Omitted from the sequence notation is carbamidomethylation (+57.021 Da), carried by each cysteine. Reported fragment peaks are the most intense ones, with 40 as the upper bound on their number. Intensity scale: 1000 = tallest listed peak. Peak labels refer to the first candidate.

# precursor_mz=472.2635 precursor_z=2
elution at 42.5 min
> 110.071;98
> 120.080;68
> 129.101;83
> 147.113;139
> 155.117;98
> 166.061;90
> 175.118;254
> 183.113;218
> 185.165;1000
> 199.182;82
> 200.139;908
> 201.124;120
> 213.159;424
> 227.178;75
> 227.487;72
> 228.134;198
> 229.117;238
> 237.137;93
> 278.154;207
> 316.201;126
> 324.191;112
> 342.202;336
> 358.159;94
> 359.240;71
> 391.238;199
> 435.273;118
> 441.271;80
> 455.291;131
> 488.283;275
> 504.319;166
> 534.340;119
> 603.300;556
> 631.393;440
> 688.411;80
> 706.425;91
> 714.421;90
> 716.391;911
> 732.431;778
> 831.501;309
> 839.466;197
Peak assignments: y1 = 175.12, y3 = 359.24, y4 = 488.28, y5 = 603.30, y6 = 716.39, b2 = 228.13, b3-NH3 = 324.19, a2 = 200.14, internal LDE = 358.16
Best candidate: NLLDEIAR - 99%
Modified residues: none
Mass error: -1.1 ppm
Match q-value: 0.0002
Measured neutral mass: 942.512 Da
Order not shown by the fragments: N1-L2, I6-A7
Likely co-fragmented peptide: IVEVLLMK, 2+, precursor 472.80. Ions: y1 = 147.11, b2 = 213.16, y2 = 278.15, b3 = 342.20, y3 = 391.24, b4 = 441.27, y4 = 504.32, y6 = 732.43, y7 = 831.50

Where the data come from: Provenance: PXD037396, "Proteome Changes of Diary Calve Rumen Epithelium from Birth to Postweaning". Origin (species): Bos taurus. Experimental condition: strain: Holstein; material: rumen epithelium. The digesting enzyme was trypsin. Which instrument and fragmentation? Q Exactive HF and HCD.